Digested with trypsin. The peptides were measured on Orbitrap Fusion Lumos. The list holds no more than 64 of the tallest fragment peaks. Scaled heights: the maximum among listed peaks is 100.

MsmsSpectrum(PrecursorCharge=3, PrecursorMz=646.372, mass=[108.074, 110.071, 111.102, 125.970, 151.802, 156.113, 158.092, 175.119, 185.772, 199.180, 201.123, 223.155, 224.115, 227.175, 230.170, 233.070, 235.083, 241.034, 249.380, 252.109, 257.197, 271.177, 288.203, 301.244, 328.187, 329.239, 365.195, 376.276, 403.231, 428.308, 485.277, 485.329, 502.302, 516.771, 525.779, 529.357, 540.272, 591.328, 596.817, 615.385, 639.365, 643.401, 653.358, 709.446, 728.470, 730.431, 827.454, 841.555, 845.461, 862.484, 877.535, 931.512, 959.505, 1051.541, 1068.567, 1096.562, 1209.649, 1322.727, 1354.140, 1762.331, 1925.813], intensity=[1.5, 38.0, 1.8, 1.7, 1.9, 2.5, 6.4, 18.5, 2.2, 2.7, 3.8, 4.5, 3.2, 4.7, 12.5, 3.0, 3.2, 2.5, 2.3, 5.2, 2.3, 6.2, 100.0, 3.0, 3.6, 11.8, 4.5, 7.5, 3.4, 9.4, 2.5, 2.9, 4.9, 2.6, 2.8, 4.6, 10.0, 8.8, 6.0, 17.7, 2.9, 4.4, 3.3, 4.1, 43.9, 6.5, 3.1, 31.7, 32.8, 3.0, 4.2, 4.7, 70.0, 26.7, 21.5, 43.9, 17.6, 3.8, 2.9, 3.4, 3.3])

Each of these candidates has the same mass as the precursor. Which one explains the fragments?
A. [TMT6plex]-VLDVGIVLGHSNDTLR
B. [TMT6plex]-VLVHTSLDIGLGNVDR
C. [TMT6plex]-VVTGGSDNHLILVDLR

Candidate C. Matched b and y ions stand at 3 for A, 2 for B and 17 for C.

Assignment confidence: 0.99
Identified fragments: 175.119 (y1); 288.203 (y2); 403.231 (y3); 502.302 (y4); 615.385 (y5); 728.470 (y6); 841.555 (y7); 329.239 (b1); 428.308 (b2); 529.357 (b3); 643.401 (b5); 730.431 (b6); 845.461 (b7); 959.505 (b8); 1096.562 (b9); 1209.649 (b10); 1322.727 (b11); 158.092 (y1-NH3); 271.177 (y2-NH3); 485.277 (y4-NH3); 827.454 (b7-H2O); 540.272 (b9-NH3++); 596.817 (b10-NH3++); 653.358 (b11-NH3++); 301.244 (a1); 931.512 (a8); 1068.567 (a9); 199.180 (int LI-CO); 201.123 (int VT); 224.115 (int NH-CO); 227.175 (int LI); 252.109 (int NH); 328.187 (int LVD); 365.195 (int NHL); 110.071 (imm(H)); 230.170 (intact tag)